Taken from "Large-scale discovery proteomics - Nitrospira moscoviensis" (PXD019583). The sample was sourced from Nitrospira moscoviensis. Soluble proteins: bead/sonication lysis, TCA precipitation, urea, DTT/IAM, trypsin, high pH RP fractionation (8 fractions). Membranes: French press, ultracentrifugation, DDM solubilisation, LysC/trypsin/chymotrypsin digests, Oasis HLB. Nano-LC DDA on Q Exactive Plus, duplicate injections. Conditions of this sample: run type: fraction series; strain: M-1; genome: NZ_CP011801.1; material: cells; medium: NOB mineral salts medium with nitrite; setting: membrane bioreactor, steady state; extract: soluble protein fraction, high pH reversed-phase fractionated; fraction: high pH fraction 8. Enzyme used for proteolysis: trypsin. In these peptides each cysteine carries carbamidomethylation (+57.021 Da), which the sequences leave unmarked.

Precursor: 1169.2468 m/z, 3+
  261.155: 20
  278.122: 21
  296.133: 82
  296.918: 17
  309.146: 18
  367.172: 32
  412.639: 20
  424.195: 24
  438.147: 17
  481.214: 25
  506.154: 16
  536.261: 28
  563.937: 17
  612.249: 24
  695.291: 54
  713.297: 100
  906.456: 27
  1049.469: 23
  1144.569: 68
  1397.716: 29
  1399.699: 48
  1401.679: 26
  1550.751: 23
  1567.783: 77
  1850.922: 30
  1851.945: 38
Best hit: SHAAGGMTPPAALTPSHAPSVPAPSAPAAGSAAMNINK
Confidence: 0.90
Modified residues: none; Formula: C150H241N45O48S2; Monoisotopic mass: 3504.7242 Da; Matched intensity: 72%; Bonds covered: 12 of 37; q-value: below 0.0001; Protein match: Uncharacterized protein (NITMOv2_0954, A0A0K2G8V4); Protein positions: 138-175; Observed mass: 3504.719 Da; Order not fixed by the main ion series: S1-A3, P9-A12, L13-A18, P19-V21, P22-A23, P24-A26, P27-I36, N37-K38
Assignments:
y2	261.155
b3-H2O	278.122
b3	296.133
b4	367.172
b5	424.195
b6	481.214
b7	612.249
b8-H2O	695.291
b8	713.297
b12	1049.469
y12	1144.569
y15	1399.699
y17-NH3	1550.751
y17	1567.783
y20	1850.922